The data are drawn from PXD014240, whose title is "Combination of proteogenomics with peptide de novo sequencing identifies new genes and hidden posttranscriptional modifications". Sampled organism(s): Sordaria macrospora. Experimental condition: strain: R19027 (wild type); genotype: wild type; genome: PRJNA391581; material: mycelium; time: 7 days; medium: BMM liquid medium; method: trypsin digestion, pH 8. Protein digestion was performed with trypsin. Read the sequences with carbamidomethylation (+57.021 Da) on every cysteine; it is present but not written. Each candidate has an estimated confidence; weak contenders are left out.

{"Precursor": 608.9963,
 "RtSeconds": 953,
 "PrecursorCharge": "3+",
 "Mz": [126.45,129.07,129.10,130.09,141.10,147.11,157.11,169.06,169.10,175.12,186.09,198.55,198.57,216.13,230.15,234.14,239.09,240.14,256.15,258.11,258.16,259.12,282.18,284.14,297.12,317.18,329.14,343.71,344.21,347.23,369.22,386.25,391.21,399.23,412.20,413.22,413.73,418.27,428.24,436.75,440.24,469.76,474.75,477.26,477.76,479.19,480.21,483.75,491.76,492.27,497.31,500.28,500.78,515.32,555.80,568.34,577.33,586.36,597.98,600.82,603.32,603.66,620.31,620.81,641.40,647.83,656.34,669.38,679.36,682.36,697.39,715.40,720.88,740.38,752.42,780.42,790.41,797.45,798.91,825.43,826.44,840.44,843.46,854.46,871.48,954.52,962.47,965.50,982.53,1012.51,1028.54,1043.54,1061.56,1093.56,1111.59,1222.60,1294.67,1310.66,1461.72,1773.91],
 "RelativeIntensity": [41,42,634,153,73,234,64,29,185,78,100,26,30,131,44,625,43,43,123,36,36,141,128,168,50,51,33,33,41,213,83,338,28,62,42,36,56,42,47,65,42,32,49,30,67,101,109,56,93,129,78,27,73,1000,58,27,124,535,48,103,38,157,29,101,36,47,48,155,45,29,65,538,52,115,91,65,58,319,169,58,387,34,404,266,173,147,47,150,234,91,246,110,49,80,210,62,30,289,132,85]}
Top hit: TKRPWQGQQEAPALSK 0.99
PTMs: none; Calculated monoisotopic mass: 1823.9642 Da; Mass error: +1.6 ppm; Bonds covered: 13 of 15; Measured neutral mass: 1823.967 Da; Residues whose order the peaks leave open: T1-K2, P4-W5
Fragment annotation: y1 (147.11), y2 (234.14), y3 (347.23), y4 (418.27), y5 (515.32), y5++ (258.16), y6 (586.36), y7 (715.40), y8 (843.46), y10 (1028.54), b2 (230.15), b3 (386.25), b5 (669.38), b6 (797.45), b6++ (399.23), b7 (854.46), b8 (982.53), b8++ (491.76), b9++ (555.80), b10++ (620.31), b11 (1310.66), y1-H2O (129.10), y1-NH3 (130.09), y2-H2O (216.13), y5-H2O (497.31), y6-H2O (568.34), y7-H2O (697.39), y8-H2O (825.43), y8-NH3 (826.44), y8-H2O++ (413.22), y9-H2O++ (477.26), b3-NH3 (369.22), b6-NH3 (780.42), b8-NH3 (965.50), b9-NH3 (1093.56), b10-NH3 (1222.60), b13-NH3 (1461.72), parent-NH3+++ (603.32), int(AP-CO) (141.10), int(AP) (169.10), int(QG) (186.09), int(APA) (240.14), int(PW-CO) (256.15), int(QE) (258.11), int(PAL) (282.18), int(PW) (284.14), int(QEA) (329.14), int(PWQ) (412.20), int(RPW) (440.24)